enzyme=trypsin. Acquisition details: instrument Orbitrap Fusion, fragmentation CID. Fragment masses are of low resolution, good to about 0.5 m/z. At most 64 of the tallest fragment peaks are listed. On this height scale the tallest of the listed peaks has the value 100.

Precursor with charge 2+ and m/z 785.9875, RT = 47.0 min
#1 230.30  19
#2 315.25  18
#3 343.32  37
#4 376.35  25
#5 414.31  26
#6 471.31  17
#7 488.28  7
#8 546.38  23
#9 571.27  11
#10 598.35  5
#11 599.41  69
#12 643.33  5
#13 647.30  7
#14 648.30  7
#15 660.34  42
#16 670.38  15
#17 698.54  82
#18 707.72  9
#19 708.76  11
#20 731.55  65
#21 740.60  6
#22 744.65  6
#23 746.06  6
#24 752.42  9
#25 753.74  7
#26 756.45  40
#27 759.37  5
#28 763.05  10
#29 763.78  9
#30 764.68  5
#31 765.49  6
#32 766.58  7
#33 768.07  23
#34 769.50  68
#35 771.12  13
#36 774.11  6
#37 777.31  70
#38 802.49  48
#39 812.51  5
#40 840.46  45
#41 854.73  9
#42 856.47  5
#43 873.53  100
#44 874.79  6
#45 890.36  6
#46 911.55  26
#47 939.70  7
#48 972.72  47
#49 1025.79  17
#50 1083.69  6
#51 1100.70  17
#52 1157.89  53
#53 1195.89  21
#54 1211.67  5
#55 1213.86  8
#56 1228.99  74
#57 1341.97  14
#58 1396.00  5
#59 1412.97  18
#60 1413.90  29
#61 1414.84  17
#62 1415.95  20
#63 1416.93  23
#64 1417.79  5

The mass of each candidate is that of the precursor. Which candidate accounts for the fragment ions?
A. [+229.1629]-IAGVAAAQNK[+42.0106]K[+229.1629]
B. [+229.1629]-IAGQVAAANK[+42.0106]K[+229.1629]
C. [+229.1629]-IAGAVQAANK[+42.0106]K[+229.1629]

Pick B, [+229.1629]-IAGQVAAANK[+42.0106]K[+229.1629].

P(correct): 99%
Assigned peaks:
873.53,y6+
698.54,b5+
1228.99,y10+
777.31,parent-H2O++
599.41,b4+
769.50,b6+
731.55,y4+
1157.89,y9+
802.49,y5+
972.72,y7+
840.46,b7+
660.34,y3+
343.32,b1+
911.55,b8+
414.31,b2+
376.35,y1+
546.38,y2+
315.25,a1+
471.31,b3+
1100.70,y8+
752.42,b6-NH3+
1083.69,y8-NH3+
598.35,b10++
643.33,y3-NH3+
1211.67,y10-NH3+
812.51,a7+
856.47,y6-NH3+